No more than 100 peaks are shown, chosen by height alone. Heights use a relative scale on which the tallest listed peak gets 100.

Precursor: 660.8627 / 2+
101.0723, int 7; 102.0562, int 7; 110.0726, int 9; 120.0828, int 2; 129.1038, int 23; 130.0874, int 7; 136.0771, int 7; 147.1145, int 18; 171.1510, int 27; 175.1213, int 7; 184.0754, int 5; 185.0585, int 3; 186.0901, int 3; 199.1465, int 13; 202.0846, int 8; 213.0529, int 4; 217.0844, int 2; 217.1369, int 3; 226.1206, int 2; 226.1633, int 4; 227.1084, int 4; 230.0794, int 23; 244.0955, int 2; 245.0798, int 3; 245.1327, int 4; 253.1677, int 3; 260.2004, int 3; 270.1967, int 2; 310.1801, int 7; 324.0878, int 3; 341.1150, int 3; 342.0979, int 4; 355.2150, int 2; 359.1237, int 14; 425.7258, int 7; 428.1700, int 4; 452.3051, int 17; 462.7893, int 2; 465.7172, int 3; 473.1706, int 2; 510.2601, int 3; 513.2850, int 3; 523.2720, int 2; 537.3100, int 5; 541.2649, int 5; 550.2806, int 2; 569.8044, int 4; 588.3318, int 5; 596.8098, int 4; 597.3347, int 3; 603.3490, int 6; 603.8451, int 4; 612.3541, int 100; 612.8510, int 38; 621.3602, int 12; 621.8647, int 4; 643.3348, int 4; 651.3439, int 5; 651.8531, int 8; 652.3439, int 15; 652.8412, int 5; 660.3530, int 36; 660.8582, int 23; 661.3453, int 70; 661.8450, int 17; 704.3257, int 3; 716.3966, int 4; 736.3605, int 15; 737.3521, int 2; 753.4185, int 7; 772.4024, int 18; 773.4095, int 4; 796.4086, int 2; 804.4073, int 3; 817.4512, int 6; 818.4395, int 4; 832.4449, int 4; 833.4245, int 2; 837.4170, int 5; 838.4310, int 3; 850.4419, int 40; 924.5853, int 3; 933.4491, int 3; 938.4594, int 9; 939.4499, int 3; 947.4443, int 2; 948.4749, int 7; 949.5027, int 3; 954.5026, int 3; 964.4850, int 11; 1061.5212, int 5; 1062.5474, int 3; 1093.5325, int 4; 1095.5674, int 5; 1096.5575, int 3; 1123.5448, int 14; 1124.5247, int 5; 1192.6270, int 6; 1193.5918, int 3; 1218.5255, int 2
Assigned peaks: 147.1145 y1 | 260.2004 y2 | 588.3318 y5 | 716.3966 y7 | 817.4512 y8 | 948.4749 y9 | 1095.5674 y10 | 1192.6270 y11 | 596.8098 y11++ | 804.4073 b8 | 933.4491 b9 | 1061.5212 b10 | 129.1038 y1-H2O | 130.0874 y1-NH3 | 355.2150 b3-H2O | 651.8531 prec-H2O++ | 652.3439 prec-NH3++ | 660.8582 prec++ | 101.0723 immonium Q | 102.0562 immonium E | 120.0828 immonium F | 652.8412 prec-NH3++ iso1
Peptide candidates:
* KPFMTGAAEQIK (0.90)
PTMs: none
Intensity explained: 19%
Precursor neutral mass: 1319.711 Da

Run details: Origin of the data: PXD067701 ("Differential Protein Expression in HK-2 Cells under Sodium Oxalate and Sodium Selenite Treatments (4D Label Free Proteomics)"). Sample: Homo sapiens. Protease: trypsin. Setup: Q Exactive, HCD.